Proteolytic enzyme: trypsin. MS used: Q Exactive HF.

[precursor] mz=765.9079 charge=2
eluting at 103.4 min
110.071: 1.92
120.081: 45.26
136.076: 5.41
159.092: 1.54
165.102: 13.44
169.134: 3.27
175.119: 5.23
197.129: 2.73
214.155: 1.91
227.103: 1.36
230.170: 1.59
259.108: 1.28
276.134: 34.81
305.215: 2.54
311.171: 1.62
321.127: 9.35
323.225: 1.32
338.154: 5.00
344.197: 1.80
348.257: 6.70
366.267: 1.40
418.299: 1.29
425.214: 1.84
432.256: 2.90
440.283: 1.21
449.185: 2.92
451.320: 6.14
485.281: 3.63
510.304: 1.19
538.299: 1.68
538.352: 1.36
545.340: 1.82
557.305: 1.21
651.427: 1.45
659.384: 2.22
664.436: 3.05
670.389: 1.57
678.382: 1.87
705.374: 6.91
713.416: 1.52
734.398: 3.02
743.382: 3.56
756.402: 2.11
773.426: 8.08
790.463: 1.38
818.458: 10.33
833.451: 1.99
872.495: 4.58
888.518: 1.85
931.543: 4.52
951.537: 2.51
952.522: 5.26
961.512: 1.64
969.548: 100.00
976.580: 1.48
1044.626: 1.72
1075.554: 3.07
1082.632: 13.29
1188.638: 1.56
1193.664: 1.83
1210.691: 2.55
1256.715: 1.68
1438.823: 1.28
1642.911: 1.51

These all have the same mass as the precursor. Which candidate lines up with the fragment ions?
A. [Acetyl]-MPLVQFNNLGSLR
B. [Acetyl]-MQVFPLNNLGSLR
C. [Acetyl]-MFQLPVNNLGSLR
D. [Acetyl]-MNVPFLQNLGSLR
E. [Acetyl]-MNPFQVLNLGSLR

[Acetyl]-MFQLPVNNLGSLR, choice C. Matching the b and y ions to the spectrum gives 5 for A, 5 for B, 12 for C, 4 for D and 4 for E.

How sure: 99%
Explained peaks: 969.548 = y9 | 120.081 = imm(F) | 276.134 = int. FQ | 1082.632 = y10 | 321.127 = b2 | 773.426 = y7 | 952.522 = y9-NH3 | 175.119 = y1 | 872.495 = y8 | 485.281 = y9(2+) | 169.134 = int. PV-CO | 449.185 = b3 | 432.256 = y4 | 197.129 = int. PV | 1210.691 = y11 | 951.537 = y9-H2O | 659.384 = y6 | 756.402 = y7-NH3 | 425.214 = int. PVNN | 1193.664 = y11-NH3 | 545.340 = y5 | 538.299 = int. PVNNL | 311.171 = int. PVN